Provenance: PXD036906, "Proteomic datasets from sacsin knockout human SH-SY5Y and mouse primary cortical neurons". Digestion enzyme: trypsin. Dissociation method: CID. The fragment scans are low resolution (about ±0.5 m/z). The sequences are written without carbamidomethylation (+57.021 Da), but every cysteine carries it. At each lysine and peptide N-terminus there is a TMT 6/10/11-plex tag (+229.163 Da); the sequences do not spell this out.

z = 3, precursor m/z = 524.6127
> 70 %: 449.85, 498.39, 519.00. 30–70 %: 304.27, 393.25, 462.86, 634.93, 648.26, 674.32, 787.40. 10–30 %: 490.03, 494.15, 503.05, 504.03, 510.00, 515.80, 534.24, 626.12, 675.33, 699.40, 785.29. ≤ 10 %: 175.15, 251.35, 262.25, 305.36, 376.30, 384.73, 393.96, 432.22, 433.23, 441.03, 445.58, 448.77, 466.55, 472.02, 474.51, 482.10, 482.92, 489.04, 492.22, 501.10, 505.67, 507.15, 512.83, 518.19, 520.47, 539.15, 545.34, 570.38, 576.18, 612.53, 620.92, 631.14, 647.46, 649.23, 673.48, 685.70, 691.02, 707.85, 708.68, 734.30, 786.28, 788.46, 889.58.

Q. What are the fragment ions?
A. y(1) +R = 175.15 | y(2) +E = 304.27 | y(4) +TE = 534.24 | y(5) +N = 648.26 | y(6) +H = 785.29 | y(6)++ = 393.25 | y(7)++ +I = 449.85 | b(2) +TT = 432.22 | b(3) +L = 545.34 | b(4) +E = 674.32 | b(5) +I = 787.40 | b(6)++ +H = 462.86 | b(8)++ +NT = 570.38 | b(9)++ +E = 634.93 | b(10)++ +E = 699.40 | b(9)-H2O++ or b(9)-NH3++ = 626.12 | y(5) iso1 = 649.23 | b(4) iso1 = 675.33 | y(6) iso1 = 786.28 | b(5) iso1 = 788.46

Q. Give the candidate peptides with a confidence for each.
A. TTLEIHNTEER
Estimated confidence: 0.99

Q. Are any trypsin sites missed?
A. No missed cleavages.